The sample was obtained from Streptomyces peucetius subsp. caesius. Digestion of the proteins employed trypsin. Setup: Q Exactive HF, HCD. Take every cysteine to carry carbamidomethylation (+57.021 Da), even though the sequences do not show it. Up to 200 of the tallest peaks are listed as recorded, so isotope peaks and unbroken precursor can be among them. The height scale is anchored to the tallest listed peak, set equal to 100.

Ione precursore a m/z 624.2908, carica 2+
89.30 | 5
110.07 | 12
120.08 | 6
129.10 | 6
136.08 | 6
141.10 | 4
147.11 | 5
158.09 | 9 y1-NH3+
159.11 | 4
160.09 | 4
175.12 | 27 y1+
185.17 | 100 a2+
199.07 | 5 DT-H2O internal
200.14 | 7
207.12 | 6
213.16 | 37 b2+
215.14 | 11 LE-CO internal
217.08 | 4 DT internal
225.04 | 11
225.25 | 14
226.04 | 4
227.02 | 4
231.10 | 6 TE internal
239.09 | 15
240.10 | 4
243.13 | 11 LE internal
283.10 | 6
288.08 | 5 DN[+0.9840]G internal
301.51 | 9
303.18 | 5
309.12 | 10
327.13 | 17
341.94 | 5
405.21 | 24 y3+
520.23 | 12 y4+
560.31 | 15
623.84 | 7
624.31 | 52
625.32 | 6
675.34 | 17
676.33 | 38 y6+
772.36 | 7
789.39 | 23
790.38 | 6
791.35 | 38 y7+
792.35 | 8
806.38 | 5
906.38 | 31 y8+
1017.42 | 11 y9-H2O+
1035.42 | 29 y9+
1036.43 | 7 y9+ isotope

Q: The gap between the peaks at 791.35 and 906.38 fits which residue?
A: Taking the difference yields 115.03, in agreement with aspartate (D), residue mass 115.03.

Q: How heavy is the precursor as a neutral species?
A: Subtract 1.00728 from the m/z and multiply the result by 2: 1246.567 Da.

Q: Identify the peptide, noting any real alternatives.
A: VLEDN[+0.9840]GVDTER (high)

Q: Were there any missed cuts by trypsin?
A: There are none.